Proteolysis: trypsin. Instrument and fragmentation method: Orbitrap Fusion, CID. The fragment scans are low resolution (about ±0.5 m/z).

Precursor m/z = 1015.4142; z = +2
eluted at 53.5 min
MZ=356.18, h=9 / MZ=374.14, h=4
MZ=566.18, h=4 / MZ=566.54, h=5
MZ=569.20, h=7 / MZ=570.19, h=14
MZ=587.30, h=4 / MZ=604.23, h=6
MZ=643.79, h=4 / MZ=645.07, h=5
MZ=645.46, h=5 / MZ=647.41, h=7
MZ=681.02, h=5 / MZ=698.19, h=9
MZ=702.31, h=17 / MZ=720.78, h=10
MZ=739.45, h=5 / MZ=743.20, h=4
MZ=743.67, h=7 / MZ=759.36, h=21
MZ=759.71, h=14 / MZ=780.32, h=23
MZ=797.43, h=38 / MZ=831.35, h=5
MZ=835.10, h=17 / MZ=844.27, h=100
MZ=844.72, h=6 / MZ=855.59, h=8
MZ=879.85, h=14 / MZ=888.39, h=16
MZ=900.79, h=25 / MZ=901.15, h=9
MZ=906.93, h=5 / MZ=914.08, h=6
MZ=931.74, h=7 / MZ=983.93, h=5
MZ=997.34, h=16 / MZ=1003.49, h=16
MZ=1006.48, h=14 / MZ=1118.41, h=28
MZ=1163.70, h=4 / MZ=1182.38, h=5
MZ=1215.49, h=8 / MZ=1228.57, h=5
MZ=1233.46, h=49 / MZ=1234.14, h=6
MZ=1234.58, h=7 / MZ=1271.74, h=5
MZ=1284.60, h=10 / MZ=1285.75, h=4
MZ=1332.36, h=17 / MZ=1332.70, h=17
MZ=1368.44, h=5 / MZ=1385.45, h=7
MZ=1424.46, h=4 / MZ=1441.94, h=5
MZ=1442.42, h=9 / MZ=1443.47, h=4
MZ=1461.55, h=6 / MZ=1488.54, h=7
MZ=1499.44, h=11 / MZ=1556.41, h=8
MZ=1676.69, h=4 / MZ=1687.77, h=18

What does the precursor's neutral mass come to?
The value is 2028.814 Da, the product of (m/z − 1.00728) and 2.

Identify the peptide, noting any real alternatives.
DNLPEEVDDDEGGGGGGGGQR [99%]

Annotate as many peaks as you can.
y_18^2+ 844.27 | y_14 1233.46 | b_7 797.43 | y_13 1118.41 | y_19^2+ 900.79 | b_7-NH3 780.32 | y_10 759.36 | y_18 1687.77 | y_9 702.31 | y_15 1332.70 | y_11 888.39 | y_12 1003.49 | prec-H2O^2+ 1006.48 | y_7-H2O 570.19 | b_15 1499.44 | b_14 1442.42 | b_6 698.19 | b_16 1556.41 | y_14-H2O 1215.49 | b_13 1385.45 | b_5 569.20 | y_16 1461.55 | y_8 645.46 | b_13-NH3 1368.44 | b_14-H2O 1424.46

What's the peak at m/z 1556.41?
The peak at m/z 1556.41 is the ion b_16, which here means the first 16 residues (DNLPEEVDDDEGGGGG), charge 1+.

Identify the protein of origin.
J domain-containing protein (AB1Y20_005805, A0AB34J317), residues 510 to 530.

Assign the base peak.
At m/z 844.27: y_18^2+, corresponding to the last 18 residues (PEEVDDDEGGGGGGGGQR), charge 2+.

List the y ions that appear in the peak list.
y8, y9, y10, y11, y12, y13, y14, y15, y16, y18 and y19.